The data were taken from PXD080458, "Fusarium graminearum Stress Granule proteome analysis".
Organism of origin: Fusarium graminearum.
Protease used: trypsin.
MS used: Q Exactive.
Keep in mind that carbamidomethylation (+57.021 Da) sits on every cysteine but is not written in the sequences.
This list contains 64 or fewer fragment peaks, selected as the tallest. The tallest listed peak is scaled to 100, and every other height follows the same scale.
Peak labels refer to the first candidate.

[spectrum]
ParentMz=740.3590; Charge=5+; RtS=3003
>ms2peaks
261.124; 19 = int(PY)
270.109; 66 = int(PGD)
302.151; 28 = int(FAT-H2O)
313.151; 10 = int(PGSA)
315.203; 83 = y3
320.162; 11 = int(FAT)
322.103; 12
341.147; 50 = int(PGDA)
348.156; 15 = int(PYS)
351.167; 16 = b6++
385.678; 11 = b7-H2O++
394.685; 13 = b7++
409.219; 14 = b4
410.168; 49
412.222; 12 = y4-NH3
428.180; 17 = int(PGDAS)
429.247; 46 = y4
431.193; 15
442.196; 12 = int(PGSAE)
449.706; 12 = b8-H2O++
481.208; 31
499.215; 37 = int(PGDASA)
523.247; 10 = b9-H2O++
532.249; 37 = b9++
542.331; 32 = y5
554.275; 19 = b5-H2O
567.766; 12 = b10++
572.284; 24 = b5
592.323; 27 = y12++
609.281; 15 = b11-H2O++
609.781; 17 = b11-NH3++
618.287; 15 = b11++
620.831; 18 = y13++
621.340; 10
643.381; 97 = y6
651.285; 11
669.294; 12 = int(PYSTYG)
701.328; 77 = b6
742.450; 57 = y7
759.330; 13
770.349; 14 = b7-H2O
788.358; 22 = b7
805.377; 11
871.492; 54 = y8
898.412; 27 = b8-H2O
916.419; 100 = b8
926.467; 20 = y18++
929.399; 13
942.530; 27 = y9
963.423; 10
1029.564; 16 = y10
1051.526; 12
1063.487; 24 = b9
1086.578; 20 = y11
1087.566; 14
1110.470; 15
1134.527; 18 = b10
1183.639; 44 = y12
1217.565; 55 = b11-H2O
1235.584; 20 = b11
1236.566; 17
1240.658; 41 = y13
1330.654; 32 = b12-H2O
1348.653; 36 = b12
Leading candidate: HIASYESQFATLPGDASAPYSTYGPGSAEVTLNPAK [0.99]
Mods: none | Mass error: +0.1 ppm | Intensity explained: 87% | Bonds covered: 21 of 35 | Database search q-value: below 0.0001 | Source protein: Elongation factor 1-beta (FUG_LOCUS257877, A0A2H3FTD3) | Protein's organism: Gibberella zeae | Measured neutral mass: 3696.759 Da | Order taken from the database: H1-S4, P13-A18, P19-Y23, P34-K36